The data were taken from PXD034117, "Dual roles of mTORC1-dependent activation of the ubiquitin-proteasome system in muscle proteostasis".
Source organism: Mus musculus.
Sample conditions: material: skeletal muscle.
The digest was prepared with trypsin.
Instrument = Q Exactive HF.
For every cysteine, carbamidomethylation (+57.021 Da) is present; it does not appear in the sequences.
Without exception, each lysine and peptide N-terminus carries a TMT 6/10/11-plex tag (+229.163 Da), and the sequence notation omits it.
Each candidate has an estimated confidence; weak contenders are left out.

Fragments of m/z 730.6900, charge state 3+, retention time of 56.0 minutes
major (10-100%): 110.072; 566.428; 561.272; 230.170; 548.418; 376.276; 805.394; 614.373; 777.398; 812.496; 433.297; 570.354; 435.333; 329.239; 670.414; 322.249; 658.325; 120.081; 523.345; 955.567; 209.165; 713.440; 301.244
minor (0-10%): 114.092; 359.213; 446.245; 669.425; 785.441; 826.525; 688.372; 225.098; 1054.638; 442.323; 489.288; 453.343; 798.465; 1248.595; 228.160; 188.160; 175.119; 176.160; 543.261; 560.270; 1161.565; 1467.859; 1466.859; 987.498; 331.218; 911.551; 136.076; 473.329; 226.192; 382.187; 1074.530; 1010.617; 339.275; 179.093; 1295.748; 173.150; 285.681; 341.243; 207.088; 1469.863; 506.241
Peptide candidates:
- ESDPFHSSSSDDFFK: very strong, 99%
Modifications: only the fixed ones; Elemental formula: C92[13C]8H142N20[15N]2O33; Calculated monoisotopic mass: 2189.0319 Da; Intensity explained: 50%; Bonds covered: 13 of 14; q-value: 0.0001; Protein's organism: Mus musculus
Assignments:
- imm. H, 110.072
- b3, 561.272
- tag ion, 230.170
- y1, 376.276
- b5, 805.394
- a5, 777.398
- y3, 670.414
- b4, 658.325
- imm. F, 120.081
- y2, 523.345
- b1, 359.213
- b2, 446.245
- y4, 785.441
- y9, 1248.595
- b3-H2O, 543.261
- y8, 1161.565
- y6, 987.498
- a1, 331.218
- internal-PFH, 382.187
- y7, 1074.530
- b7-H2O++, 506.241